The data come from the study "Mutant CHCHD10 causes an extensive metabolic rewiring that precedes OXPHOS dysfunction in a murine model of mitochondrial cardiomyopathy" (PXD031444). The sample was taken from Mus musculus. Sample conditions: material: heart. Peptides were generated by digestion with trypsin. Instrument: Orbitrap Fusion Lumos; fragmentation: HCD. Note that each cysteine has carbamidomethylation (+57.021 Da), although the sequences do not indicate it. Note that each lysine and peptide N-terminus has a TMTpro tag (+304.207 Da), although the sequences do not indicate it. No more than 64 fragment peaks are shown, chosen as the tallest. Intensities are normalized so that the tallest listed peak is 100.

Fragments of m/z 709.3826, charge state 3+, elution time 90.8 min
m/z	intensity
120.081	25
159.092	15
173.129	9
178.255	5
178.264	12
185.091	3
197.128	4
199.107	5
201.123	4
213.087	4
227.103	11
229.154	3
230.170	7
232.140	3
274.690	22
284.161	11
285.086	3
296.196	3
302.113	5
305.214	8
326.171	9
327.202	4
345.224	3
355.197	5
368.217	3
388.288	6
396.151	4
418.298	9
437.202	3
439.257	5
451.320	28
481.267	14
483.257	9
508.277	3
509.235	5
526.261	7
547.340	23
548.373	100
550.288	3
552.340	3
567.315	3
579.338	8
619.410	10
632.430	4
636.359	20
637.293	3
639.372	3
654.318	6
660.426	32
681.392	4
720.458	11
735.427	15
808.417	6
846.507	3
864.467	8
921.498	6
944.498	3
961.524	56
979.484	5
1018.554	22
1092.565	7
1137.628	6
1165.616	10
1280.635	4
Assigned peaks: 120.081 [imm. F]; 159.092 [imm. W]; 199.107 [internal PE-CO]; 227.103 [internal PE]; 232.140 [y2]; 302.113 [internal WD]; 305.214 [tag ion]; 326.171 [internal PEV]; 345.224 [y3]; 368.217 [y7++]; 418.298 [b1]; 481.267 [y9++]; 547.340 [b2]; 579.338 [y5]; 632.430 [a3]; 636.359 [y6]; 660.426 [b3]; 735.427 [y7]; 846.507 [b4]; 864.467 [y8]; 944.498 [y9-NH3]; 961.524 [b5]; 1018.554 [b6]; 1137.628 [a7]; 1165.616 [b7]; 1280.635 [y12]
First choice: LEIWDGFPEVGPHIGR
Probability: 99%
Modified residues: only the fixed ones; Theoretical neutral mass: 2125.1281 Da; Bonds covered: 13 of 15; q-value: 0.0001; Organism: Mus musculus; Observed mass: 2125.126 Da; Stretches of unproven order: P12-H13, G15-R16